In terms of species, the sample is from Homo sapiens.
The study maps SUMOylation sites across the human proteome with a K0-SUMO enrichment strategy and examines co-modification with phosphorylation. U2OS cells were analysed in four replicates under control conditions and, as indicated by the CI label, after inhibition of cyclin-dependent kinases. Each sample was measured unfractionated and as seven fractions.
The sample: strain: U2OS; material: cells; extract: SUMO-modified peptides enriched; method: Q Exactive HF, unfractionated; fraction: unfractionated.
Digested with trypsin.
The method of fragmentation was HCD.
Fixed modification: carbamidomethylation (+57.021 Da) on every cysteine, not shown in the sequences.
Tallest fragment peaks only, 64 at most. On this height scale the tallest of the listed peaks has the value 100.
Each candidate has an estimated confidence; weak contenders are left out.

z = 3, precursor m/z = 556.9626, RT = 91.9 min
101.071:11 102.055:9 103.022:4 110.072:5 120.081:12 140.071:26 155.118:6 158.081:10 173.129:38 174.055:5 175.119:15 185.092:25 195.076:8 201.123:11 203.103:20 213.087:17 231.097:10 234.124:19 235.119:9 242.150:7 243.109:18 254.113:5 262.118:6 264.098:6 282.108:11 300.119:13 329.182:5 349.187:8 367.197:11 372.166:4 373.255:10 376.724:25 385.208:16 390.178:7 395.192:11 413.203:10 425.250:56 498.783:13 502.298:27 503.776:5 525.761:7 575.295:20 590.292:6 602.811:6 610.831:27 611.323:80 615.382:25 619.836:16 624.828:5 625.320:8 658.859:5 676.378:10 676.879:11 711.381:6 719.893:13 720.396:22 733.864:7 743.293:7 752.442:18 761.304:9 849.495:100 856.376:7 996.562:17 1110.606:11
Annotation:
- y1, 175.119
- y3, 373.255
- y4, 502.298
- y5, 615.382
- y6, 752.442
- y6(2+), 376.724
- y7, 849.495
- y7(2+), 425.250
- y8, 996.562
- y8(2+), 498.783
- y9, 1110.606
- y10(2+), 619.836
- y11(2+), 676.378
- y12(2+), 719.893
- b2, 231.097
- y10-H2O(2+), 610.831
- y10-NH3(2+), 611.323
- y12-NH3(2+), 711.381
- b2-H2O, 213.087
- b3-H2O, 300.119
- b4-H2O, 413.203
- a1, 102.055
- a2, 203.103
- internal SL-CO, 173.129
- internal SL, 201.123
- internal NF-CO, 234.124
- internal PH, 235.119
- internal LQ, 242.150
- internal QN, 243.109
- internal NF, 262.118
- internal SLQ, 329.182
- internal QNF, 390.178
- immonium Q, 101.071
- immonium H, 110.072
- immonium F, 120.081
- y11(2+) iso1, 676.879
- y12(2+) iso1, 720.396
Shortlist: {"ETSLQNFPHIEVVR": 0.99}
Formula: C74H117N21O23; Precursor error: +1.7 ppm; Share of listed intensity explained: 75%; Bond coverage: 11 of 13; Protein match: DNA endonuclease RBBP8 (RBBP8, Q99708); Taxon: Homo sapiens; Measured neutral mass: 1667.866 Da; Order not shown by the fragments: E1-T2